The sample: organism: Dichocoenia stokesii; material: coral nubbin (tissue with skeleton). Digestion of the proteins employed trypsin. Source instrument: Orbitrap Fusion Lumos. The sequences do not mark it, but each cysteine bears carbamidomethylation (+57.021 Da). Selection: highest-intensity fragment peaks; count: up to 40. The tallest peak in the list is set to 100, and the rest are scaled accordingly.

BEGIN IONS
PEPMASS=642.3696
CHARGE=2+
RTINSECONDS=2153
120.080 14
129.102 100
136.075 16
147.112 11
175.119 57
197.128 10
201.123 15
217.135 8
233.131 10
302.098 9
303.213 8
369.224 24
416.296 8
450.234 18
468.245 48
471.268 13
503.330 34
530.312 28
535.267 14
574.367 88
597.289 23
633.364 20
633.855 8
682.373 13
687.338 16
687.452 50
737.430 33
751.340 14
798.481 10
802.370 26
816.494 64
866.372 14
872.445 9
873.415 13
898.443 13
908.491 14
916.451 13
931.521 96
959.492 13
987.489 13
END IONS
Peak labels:
- y8, 931.521
- y5, 574.367
- y7, 816.494
- y1, 175.119
- y6, 687.452
- b4, 468.245
- y4, 503.330
- y9^2+, 530.312
- b5, 597.289
- parent-18^2+, 633.364
- b4-18, 450.234
- int. SL, 201.123
- y7-18, 798.481
- a2, 197.128
- y3, 416.296
- parent-17^2+, 633.855
- y2, 303.213
Putative peptide: [Gln->pyro-Glu]-QLKDEIASLKR, secure
Error: +0.1 ppm; Backbone bonds with an ion: 9 of 10; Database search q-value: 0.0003; Measured neutral mass: 1282.725 Da; Residues the ladder does not order: Q1-L2